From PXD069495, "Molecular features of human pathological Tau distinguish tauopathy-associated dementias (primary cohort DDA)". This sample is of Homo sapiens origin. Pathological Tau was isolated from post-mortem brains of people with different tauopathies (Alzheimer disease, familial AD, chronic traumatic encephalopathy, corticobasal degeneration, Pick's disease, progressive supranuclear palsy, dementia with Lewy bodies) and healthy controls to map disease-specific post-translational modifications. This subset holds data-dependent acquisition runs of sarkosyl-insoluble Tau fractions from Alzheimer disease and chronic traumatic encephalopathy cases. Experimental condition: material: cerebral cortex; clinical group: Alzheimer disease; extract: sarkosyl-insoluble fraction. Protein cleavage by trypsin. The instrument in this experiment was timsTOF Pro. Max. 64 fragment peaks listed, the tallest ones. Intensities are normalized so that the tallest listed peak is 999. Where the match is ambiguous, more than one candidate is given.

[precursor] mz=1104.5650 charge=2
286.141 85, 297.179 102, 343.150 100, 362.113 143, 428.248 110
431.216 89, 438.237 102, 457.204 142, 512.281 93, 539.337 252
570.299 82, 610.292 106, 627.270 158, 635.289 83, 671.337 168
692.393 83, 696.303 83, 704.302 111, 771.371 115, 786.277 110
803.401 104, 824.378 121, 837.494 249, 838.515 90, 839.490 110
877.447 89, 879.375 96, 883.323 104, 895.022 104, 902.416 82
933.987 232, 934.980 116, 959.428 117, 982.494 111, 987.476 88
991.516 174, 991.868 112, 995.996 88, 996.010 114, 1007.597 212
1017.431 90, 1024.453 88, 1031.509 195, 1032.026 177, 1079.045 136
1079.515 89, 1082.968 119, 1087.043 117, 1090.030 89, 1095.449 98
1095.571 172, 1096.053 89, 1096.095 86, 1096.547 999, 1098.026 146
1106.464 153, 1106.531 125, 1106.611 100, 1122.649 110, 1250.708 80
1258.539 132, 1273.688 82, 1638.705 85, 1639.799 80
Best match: GGIDINTC(pam)NQNGLNALHLAAK
Confidence in the match: 90%
Formula: C92H154N30O31S
Precursor mass error: +1.7 ppm
Cleavages seen: 9 of 20
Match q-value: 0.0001
From protein: Ankyrin-2 (ANK2, Q01484)
Order not shown by the fragments: G1-N6, C8-N9, Q10-N11, N14-L16, H17-A19
Fragment matches: 286.141 is internal GID; 438.237 is b5-H2O; 539.337 is y5; 570.299 is b6; 671.337 is b7; 837.494 is y8; 959.428 is b9; 982.494 is y18-NH3^2; 987.476 is b19-NH3^2; 995.996 is b19^2; 1007.597 is y10; 1031.509 is b20^2; 1095.571 is p-H2O^2; 1096.053 is p-NH3^2; 1258.539 is b12